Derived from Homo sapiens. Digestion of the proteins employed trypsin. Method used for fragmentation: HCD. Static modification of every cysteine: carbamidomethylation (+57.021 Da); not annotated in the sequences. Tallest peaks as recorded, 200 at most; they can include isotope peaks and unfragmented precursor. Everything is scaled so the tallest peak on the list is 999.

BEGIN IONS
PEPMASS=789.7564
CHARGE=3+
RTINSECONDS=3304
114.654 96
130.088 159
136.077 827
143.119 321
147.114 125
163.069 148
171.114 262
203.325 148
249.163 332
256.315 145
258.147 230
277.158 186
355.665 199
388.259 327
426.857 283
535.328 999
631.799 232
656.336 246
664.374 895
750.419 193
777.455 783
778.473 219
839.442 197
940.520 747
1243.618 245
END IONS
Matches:
1. AVVGEEALTSEDLLYLEFLQK (90%)
Formula: C108H171N23O36
Mass error: +9.1 ppm
Share of listed intensity explained: 75%
Bond coverage: 8 of 20
From protein: V-type proton ATPase subunit B, kidney isoform (ATP6V1B1, P15313)
Protein's organism: Homo sapiens
Order taken from the database: A1-V2, V3-A7, L8-L14, L19-Q20
Annotated peaks: 130.088 = y1-NH3; 136.077 = immonium Y; 143.119 = a2; 147.114 = y1; 171.114 = b2; 249.163 = int LY-CO; 258.147 = y2-NH3; 277.158 = int LY; 388.259 = y3; 535.328 = y4; 656.336 = b7; 664.374 = y5; 777.455 = y6; 940.520 = y7